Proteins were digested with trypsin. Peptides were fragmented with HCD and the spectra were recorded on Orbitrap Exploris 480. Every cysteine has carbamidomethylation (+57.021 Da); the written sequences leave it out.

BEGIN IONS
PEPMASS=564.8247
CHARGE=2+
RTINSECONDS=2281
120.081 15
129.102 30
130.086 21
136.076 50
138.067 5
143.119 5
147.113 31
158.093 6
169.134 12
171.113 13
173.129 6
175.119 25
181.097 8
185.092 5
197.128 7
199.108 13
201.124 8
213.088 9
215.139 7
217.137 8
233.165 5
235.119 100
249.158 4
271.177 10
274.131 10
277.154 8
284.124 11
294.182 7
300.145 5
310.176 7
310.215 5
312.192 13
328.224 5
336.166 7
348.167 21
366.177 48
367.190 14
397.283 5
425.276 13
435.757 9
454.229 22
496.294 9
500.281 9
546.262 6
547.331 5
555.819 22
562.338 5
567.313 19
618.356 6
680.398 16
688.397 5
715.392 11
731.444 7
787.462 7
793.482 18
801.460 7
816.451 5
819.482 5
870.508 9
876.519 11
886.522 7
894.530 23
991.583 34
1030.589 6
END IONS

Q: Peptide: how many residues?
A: 10 residues.

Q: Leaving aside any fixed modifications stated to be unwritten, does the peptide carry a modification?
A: None.

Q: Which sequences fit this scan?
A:
* HPTIIISGYK, probability 0.99

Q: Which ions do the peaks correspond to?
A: 235.119 b2+, 136.076 imm. Y, 991.583 y9+, 147.113 y1+, 129.102 y1-H2O+, 894.530 y8+, 454.229 y4+, 555.819 parent-H2O++, 130.086 y1-NH3+, 567.313 y5+, 793.482 y7+, 680.398 y6+, 171.113 internal PT-CO, 425.276 internal PTII, 199.108 internal PT, 312.192 internal PTI, 876.519 y8-H2O+, 496.294 y9++, 201.124 internal IS, 181.097 internal PT-H2O, 294.182 internal PTI-H2O, 801.460 b8-H2O+, 197.128 internal TI-H2O, 336.166 b3+, 310.176 y2+, 215.139 internal TI, 173.129 internal IS-CO, 562.338 b5+, 310.215 internal TII-H2O, 328.224 internal TII

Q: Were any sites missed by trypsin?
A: There are none.